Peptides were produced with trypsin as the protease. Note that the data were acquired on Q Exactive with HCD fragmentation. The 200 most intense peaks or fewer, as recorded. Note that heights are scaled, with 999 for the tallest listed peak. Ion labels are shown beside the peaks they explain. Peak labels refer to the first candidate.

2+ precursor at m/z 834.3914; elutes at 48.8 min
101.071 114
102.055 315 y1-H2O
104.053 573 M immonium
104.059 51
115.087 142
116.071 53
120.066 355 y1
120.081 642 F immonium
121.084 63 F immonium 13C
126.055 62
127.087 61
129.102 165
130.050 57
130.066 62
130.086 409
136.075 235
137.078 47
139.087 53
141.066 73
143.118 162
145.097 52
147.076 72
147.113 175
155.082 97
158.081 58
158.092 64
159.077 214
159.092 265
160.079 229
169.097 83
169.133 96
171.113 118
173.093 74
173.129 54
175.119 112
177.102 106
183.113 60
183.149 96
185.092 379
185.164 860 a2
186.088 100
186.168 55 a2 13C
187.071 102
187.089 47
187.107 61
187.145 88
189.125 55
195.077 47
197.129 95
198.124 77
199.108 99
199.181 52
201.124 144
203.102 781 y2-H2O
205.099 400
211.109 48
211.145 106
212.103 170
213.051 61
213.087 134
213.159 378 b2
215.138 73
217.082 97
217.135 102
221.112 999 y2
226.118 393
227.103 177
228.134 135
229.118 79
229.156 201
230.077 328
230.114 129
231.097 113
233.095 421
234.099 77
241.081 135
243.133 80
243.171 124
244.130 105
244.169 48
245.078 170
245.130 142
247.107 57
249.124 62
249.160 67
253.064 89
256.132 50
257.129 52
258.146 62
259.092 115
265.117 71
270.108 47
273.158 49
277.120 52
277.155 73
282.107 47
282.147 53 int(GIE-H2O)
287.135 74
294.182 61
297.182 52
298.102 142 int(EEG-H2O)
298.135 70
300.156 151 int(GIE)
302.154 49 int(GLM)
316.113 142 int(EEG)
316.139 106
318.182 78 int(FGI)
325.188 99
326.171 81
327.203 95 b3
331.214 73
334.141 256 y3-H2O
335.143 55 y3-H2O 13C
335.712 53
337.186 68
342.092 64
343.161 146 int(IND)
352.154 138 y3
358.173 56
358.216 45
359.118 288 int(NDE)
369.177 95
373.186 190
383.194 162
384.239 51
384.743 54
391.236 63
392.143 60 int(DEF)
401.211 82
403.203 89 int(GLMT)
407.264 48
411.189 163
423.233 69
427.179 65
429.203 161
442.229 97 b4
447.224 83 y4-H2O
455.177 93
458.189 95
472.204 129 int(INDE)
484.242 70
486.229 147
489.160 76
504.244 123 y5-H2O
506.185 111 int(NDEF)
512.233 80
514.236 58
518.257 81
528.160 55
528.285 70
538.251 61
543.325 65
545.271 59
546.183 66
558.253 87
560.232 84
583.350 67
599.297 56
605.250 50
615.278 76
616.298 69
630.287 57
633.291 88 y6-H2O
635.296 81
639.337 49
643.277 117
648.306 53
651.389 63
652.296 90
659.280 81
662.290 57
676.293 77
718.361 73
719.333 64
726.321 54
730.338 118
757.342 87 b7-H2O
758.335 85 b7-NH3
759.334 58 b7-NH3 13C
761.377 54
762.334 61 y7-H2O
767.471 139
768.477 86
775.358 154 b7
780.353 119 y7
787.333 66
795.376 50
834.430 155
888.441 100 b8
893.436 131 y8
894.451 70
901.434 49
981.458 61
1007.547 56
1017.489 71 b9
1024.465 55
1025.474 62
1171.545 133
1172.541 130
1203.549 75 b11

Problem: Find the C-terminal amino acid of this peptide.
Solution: That is threonine (T).

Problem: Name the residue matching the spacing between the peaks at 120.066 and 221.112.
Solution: For a gap of 101.046, the match is threonine (T), with residue mass 101.048.

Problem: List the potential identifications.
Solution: VINDEFGIEEGLMTT
Conf.: 0.99

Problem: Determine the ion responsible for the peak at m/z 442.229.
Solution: m/z 442.229 is due to b4, that is, the first 4 residues (VIND), charge 1+.

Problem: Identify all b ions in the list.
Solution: b2, b3, b4, b7, b8, b9 and b11.